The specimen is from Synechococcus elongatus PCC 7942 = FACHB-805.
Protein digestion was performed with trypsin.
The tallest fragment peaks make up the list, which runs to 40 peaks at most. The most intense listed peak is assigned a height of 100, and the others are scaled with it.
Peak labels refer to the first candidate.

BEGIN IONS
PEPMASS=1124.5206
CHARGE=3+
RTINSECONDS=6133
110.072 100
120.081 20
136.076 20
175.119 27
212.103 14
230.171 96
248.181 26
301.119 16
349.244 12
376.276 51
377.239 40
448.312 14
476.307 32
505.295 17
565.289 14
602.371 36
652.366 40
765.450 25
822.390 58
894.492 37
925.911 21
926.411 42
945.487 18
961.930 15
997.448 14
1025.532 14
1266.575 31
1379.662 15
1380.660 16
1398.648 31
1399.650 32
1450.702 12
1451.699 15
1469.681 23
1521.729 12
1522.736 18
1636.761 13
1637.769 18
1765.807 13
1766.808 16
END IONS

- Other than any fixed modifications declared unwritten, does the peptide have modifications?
  Yes. Modification entry: a TMT 6/10/11-plex tag on the N-terminus.

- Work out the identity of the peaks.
  Imm-H (110.072); Imm-F (120.081); y1 (175.119); whole tag (230.171); b3 (505.295); y4 (565.289); b4 (652.366); b5 (765.450); y7 (822.390); b6 (894.492); b14²⁺ (925.911); b14²⁺ 13C (926.411); b7 (1025.532); y11 (1266.575); y12 (1379.662); y12 13C (1380.660); b10 (1398.648); b10 13C (1399.650); y13 (1450.702); y13 13C (1451.699); b11 (1469.681); y14 (1521.729); y14 13C (1522.736); y15 (1636.761); y15 13C (1637.769); y16 (1765.807); y16 13C (1766.808)

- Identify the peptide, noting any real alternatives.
  (+229.16)-GFAFIEMEEDAHEDAAISELDGAEWFGR
ID confidence: 0.95

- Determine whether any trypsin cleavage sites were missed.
  No, none.